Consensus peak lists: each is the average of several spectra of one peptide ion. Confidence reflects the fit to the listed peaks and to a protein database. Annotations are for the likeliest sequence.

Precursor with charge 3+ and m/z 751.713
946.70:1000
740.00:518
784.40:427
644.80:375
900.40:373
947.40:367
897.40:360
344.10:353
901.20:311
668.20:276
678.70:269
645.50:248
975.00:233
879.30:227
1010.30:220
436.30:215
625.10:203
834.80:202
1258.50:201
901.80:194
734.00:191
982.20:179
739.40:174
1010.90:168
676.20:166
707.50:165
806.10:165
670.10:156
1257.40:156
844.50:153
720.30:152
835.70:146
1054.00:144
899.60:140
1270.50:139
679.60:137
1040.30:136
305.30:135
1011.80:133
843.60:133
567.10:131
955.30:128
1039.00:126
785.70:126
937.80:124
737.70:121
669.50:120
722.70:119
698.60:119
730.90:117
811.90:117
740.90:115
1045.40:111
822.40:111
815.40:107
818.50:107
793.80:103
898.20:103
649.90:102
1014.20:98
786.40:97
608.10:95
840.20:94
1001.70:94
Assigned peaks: 305.30 [y3]; 436.30 [y4]; 567.10 [y5]; 668.20 [y6]; 739.40 [y7]; 840.20 [y8]; 897.40 [y9]; 644.80 [y12(2+)]; 815.40 [y15(2+)]; 344.10 [b4]; 625.10 [b7]; 707.50 [b14(2+)]; 975.00 [b19(2+)]; 1054.00 [b21(2+)]; 822.40 [y8-H2O]; 879.30 [y9-H2O]; 946.70 [y18-H2O(2+)]; 720.30 [b8-H2O]; 947.40 [b10-H2O]; 784.40 [b16-H2O(2+)]; 900.40 [b18-H2O(2+)]; 1001.70 [b20-H2O(2+)]
Proposed sequence: TGNAPAILQVYEVGTATMMASK 99%
Explained intensity: 46% | Protein: sn-glycerol-3-phosphate-binding periplasmic protein UgpB (ugpB, P0AG80) | Protein positions: 78-99 | Protein's organism: Escherichia coli | Order taken from the database: T1-A4, P5-I7, L8-V10, Y11-V13, A20-S21

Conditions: Species sampled: Escherichia coli. Fragmentation = CID. Fragment tolerance: 0.5 m/z.